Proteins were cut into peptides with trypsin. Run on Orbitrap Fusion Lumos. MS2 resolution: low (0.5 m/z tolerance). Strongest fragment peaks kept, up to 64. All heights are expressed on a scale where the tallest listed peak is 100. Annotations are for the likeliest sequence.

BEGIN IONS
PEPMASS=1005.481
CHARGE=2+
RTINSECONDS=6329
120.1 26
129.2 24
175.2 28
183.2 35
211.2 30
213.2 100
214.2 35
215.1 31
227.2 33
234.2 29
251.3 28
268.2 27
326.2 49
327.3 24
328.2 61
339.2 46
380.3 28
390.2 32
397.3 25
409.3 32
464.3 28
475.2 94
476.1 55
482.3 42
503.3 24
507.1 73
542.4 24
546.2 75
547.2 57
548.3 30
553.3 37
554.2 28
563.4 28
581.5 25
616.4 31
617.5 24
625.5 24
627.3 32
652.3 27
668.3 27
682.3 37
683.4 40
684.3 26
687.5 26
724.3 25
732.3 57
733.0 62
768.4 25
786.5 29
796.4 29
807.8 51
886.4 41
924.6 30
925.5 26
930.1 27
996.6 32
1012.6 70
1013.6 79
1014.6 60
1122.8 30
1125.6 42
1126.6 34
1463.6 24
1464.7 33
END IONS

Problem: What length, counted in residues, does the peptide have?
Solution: Residue count: 17.

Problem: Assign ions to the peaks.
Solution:
175.2  y1+ +R
482.3  y4+ +GYS
553.3  y5+ +A
682.3  y6+ +E
924.6  y8+ +EL
683.4  y12++
732.3  y13++ +P
886.4  b7+
464.3  y4-H2O+
627.3  b5-H2O+ or y11++
996.6  prec-H2O++
120.1  Imm-F

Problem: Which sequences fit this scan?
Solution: [Formyl]-WDFAPLQSLELEAGYSR
Probability correct: 0.90

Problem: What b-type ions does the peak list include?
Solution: b7.

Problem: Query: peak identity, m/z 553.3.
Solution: The ion y5+ gives the peak at m/z 553.3; it corresponds to the last 5 residues (AGYSR), charge 1+.

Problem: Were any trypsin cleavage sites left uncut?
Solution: Zero missed sites.